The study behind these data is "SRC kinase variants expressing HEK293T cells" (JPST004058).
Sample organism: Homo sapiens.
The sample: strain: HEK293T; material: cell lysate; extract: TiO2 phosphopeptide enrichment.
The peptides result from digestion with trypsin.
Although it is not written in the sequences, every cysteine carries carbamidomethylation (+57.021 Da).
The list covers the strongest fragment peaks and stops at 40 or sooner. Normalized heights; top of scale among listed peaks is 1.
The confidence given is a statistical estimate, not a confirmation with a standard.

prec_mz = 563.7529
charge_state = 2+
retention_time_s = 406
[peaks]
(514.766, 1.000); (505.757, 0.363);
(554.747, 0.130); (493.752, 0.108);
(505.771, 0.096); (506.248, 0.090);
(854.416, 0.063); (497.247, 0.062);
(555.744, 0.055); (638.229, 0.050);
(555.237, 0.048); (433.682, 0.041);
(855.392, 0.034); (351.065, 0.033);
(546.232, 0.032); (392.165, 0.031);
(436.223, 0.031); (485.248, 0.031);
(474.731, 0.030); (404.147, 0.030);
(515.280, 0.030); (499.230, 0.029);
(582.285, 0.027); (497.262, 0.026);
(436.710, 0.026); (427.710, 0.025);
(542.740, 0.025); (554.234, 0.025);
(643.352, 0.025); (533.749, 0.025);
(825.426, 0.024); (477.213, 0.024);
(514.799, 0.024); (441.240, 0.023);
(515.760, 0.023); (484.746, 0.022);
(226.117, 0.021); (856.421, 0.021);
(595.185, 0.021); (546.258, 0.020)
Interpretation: ERDLS[+79.9663]RDR
Match confidence: 90%
PTMs: phosphorylation on S5
Molecular formula: C40H72N17O19P
Monoisotopic mass: 1125.4928 Da
Precursor error: -1.4 ppm
Share of listed intensity explained: 47%
Cleavages seen: 1 of 7
Protein: Tight junction protein 2 (TJP2, Q9UDY2)
Position in protein: 188-195
Species: Homo sapiens
Precursor neutral mass: 1125.491 Da
Order not fixed by the main ion series: R2-R8
Fragment annotation: 427.710 b(7)-H3PO4++ | 499.230 y(7)++ | 514.766 prec-H3PO4++ | 554.747 prec-H2O++ | 555.237 prec-NH3++ | 555.744 prec-NH3++ isotope | 854.416 b(7)-H3PO4